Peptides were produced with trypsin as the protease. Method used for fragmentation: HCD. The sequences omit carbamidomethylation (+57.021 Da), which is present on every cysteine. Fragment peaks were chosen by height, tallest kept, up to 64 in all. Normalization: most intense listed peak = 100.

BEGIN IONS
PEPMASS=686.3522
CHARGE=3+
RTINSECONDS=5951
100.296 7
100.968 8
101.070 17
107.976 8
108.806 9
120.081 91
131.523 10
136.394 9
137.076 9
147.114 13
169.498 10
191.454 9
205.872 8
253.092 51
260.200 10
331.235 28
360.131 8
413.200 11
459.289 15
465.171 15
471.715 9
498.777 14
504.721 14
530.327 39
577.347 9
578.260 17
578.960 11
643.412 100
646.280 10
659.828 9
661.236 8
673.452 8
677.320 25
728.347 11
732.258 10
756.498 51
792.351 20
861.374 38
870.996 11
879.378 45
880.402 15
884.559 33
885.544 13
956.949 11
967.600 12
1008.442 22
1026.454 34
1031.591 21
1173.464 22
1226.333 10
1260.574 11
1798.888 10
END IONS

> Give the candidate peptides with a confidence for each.
DHPDIVDSFM(+15.99)QLLAQALK [almost certain, 99%]

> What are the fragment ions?
101.070 Q immonium
120.081 F immonium
147.114 y1
253.092 b2
260.200 y2
331.235 y3
459.289 y4
465.171 b4
504.721 b9-H2O²⁺
530.327 y5
578.260 b5
643.412 y6
677.320 b6
756.498 y7
792.351 b7
861.374 b8-H2O
879.378 b8
884.559 y8
1008.442 b9-H2O
1026.454 b9
1031.591 y9

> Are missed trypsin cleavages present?
It has none.

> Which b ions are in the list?
b2, b4, b5, b6, b7, b8 and b9.

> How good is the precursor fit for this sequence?
Since the calculated m/z is 686.3506, the error works out to +2.4 ppm.